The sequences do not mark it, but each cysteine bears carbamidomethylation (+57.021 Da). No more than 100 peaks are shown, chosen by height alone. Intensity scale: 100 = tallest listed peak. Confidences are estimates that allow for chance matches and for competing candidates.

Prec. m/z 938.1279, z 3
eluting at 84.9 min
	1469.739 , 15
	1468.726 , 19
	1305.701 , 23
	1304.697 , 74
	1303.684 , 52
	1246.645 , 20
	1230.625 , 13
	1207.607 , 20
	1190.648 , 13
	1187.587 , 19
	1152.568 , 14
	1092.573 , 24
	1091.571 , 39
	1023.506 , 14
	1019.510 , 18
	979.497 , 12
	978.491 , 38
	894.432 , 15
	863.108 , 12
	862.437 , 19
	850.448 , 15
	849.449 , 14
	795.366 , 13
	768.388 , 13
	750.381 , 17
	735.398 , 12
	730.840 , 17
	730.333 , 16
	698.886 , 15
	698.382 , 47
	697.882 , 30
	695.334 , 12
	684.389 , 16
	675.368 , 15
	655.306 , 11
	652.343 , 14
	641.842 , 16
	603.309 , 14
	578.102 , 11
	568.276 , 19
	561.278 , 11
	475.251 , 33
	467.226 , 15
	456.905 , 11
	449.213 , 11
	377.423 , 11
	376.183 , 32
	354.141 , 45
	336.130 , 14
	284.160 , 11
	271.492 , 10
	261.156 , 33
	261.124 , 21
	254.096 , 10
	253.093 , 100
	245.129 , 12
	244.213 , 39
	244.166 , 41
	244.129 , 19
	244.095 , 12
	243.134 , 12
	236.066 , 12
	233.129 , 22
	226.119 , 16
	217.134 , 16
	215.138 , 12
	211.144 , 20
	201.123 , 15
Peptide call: DHTLTSLFGEDKDYVIENFLVDNK
Confidence: confident
Modified residues: none; Elemental formula: C126H190N30O43; Precursor mass error: +0.6 ppm; Cleavages seen: 16 of 23; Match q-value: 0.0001; Protein match: 4-alpha-glucanotransferase (EHI_084680, C4M1J9); Protein's organism: Entamoeba histolytica; Precursor neutral mass: 2811.362 Da; Order not shown by the fragments: D1-H2, F8-K12, F19-L20, N23-K24
Annotation: y2 at 261.156, y3 at 376.183, y4 at 475.251, y6 at 735.398, y7 at 849.449, y8 at 978.491, y9 at 1091.571, y10 at 1190.648, y12 at 1468.726, b2 at 253.093, b3 at 354.141, b4 at 467.226, b5 at 568.276, b6 at 655.306, b7 at 768.388, b13++ at 730.333, y2-NH3 at 244.129, b3-H2O at 336.130, b4-H2O at 449.213, b7-H2O at 750.381, b2 iso1 at 254.096, b13++ iso1 at 730.840, y7 iso1 at 850.448, y8 iso1 at 979.497, y9 iso1 at 1092.573, y12 iso1 at 1469.739

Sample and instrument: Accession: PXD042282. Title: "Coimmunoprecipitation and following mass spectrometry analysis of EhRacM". The analysed material came from Entamoeba histolytica HM-1:IMSS. The study asks which proteins bind the Rho small GTPase EhRacM, a negative regulator of macropinocytosis in Entamoeba histolytica. HA-tagged EhRacM and an empty HA vector (mock) were expressed in trophozoites, crosslinked, and immunoprecipitated with anti-HA. Three independent co-IP pairs were analysed by shotgun proteomics. Sample conditions: strain: HM-1:IMSS; material: trophozoites; genotype: HA-EhRacM overexpression; treatment: DSP crosslinking; medium: BIS medium; extract: anti-HA co-immunoprecipitation eluate. The digestion used trypsin. Analysis was carried out on Orbitrap Fusion Lumos.